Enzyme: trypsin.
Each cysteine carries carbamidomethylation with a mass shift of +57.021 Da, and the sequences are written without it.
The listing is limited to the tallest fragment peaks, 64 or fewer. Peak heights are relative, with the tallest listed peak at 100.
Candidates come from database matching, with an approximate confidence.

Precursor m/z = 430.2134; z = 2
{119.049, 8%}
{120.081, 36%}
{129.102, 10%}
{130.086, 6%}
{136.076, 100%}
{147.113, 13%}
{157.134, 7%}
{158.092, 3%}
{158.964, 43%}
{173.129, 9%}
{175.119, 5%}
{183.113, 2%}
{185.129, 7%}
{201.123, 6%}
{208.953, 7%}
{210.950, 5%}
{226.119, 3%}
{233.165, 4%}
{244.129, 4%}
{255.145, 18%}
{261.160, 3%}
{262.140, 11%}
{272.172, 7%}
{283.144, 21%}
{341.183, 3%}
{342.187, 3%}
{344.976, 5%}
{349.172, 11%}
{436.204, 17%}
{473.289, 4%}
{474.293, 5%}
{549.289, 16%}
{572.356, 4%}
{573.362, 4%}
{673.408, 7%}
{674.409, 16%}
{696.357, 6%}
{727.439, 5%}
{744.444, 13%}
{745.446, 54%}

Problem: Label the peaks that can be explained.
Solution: immonium F at 120.081, y1-H2O at 129.102, y1-NH3 at 130.086, immonium Y at 136.076, y1 at 147.113, int LS-CO at 173.129, int LS-H2O at 183.113, int LS at 201.123, int FL-CO at 233.165, y2-H2O at 244.129, int FL at 261.160, y2 at 262.140, a2 at 283.144, y3 at 349.172, y4 at 436.204, y5 at 549.289, y6 at 696.357

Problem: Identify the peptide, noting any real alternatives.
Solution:
1) YFLSSDK (secure)

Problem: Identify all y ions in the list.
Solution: y1, y2, y3, y4, y5 and y6.

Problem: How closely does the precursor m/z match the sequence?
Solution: The computed m/z is 430.2134; the error is therefore -0.1 ppm.